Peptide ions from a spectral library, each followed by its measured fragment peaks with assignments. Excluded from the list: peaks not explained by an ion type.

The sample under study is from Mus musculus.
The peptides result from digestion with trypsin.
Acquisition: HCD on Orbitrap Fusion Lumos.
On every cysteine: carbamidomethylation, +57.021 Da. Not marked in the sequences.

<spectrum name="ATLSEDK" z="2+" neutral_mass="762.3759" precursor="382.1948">
<mz>129.102 130.086 145.097 147.112 173.091 262.139 373.174 391.182 478.215 502.244 591.299</mz>
<h>100 37 37 57 14 63 30 13 80 15 29</h>
<assignment>"y1-18" "y1-17" "a2" "y1" "b2" "y2" "y3-18" "y3" "y4" "b5" "y5"</assignment>
</spectrum>
Confidence in the match: secure, 99%

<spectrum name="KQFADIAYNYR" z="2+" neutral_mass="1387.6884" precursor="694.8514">
<mz>120.080 136.075 175.118 239.150 240.134 248.139 257.160 276.135 278.114 300.156 321.156 334.140 338.183 386.219 404.231 435.200 452.224 598.263 615.289 621.801 686.328 799.410 914.437 985.473 1132.541 1242.581 1243.572 1260.596</mz>
<h>4 6 10 13 13 5 8 3 3 3 5 5 3 4 3 6 5 3 10 5 28 51 29 45 100 6 17 36</h>
<assignment>"Imm-F" "Imm-Y" "y1" "b2-18" "b2-17" "int QF-28" "b2" "int QF" "int YN" "int ADI" "y2-17" "int FAD" "y2" "b3-18" "b3" "y3-17" "y3" "y4-17" "y4" "y10-18^2+" "y5" "y6" "y7" "y8" "y9" "y10-18" "y10-17" "y10"</assignment>
</spectrum>
Confidence in the match: secure, 99%